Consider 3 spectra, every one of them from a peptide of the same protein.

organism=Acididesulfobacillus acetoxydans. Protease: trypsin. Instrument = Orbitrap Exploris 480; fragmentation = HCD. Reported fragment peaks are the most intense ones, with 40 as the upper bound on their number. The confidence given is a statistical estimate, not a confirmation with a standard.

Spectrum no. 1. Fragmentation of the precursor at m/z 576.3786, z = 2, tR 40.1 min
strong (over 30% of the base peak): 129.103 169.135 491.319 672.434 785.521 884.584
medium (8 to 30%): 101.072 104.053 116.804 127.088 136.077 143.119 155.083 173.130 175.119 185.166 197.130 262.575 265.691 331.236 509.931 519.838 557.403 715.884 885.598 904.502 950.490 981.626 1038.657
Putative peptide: LGPVLDLLALK (0.99)
Assigned peaks: 331.236 (y3), 557.403 (y5), 672.434 (y6), 785.521 (y7), 884.584 (y8), 981.626 (y9), 491.319 (y9 2+), 1038.657 (y10), 519.838 (y10 2+), 129.103 (y1-H2O), 143.119 (a2), 127.088 (GP-CO internal), 155.083 (GP internal), 169.135 (PV-CO internal), 197.130 (PV internal)

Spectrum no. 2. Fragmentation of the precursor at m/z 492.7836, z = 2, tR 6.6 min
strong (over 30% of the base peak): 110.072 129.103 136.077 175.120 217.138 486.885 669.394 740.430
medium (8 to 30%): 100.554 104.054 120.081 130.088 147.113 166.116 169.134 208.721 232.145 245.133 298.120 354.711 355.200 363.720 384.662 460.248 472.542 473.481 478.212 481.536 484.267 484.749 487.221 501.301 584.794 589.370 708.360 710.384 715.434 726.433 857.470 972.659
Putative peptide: LMAPAPEKK (0.98)
Assigned peaks: 147.113 (y1), 501.301 (y4), 669.394 (y6), 740.430 (y7), 245.133 (b2), 484.267 (b5), 129.103 (y1-H2O), 130.088 (y1-NH3), 217.138 (a2), 355.200 (PEK internal), 104.054 (imm. M)

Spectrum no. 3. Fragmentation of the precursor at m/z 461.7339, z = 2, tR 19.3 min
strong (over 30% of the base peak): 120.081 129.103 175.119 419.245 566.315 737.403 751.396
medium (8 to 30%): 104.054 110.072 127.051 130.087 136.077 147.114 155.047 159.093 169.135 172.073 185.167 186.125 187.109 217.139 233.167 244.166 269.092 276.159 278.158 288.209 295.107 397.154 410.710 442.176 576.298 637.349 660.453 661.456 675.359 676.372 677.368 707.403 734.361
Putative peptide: GNNAFMLR (0.99)
Assigned peaks: 175.119 (y1), 419.245 (y3), 566.315 (y4), 637.349 (y5), 751.396 (y6), 172.073 (b2), 734.361 (y6-NH3), 155.047 (b2-NH3), 269.092 (b3-NH3), 104.054 (imm. M), 120.081 (imm. F)

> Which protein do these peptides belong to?
DNA polymerase III PolC-type (polC, A0A8S0VY32).

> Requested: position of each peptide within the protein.
LGPVLDLLALK (24-34), LMAPAPEKK (188-196), GNNAFMLR (485-492).

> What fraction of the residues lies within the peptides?
Of 1226 residues, they cover 28 (2%).